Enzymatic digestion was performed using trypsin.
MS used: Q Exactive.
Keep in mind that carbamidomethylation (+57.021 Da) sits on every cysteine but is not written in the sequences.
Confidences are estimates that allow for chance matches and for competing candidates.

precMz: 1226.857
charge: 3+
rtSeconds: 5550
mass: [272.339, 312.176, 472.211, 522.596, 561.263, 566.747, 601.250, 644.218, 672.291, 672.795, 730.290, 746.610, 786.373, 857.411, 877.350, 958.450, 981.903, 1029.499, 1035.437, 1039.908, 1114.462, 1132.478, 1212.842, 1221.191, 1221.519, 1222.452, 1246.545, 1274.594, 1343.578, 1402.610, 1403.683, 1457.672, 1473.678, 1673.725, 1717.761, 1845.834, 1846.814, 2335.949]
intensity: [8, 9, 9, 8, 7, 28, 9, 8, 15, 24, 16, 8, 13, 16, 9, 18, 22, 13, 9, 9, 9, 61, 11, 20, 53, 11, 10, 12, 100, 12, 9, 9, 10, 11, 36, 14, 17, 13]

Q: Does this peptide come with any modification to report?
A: Negative.

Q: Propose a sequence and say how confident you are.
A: SSERTPGAATASASGAAEDGACGCLPNPGTFEECHR
Probability: 0.99
Next best: none close

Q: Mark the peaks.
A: 1343.578 = y11 | 1132.478 = y9 | 1221.519 = parent-NH3+++ M+1 | 1717.761 = b19 | 566.747 = y9++ | 672.795 = y11++ M+1 | 1221.191 = parent-NH3+++ | 958.450 = b10 | 857.411 = b9 | 730.290 = y5 | 672.291 = y11++ | 1845.834 = b21 | 1029.499 = b11 | 2335.949 = b25 | 786.373 = b8 | 1274.594 = b14 | 1673.725 = y14 | 1246.545 = y10 | 1473.678 = b17 | 877.350 = y6 | 472.211 = y3 | 1035.437 = y8 | 601.250 = y4 | 1114.462 = y9-H2O | 312.176 = y2 | 561.263 = b5

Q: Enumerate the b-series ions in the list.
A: b5, b8, b9, b10, b11, b14, b17, b19, b21 and b25.

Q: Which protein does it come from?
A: Mitochondrial import receptor subunit TOM40 homolog (TOMM40, O96008, Homo sapiens), residues 53 to 88.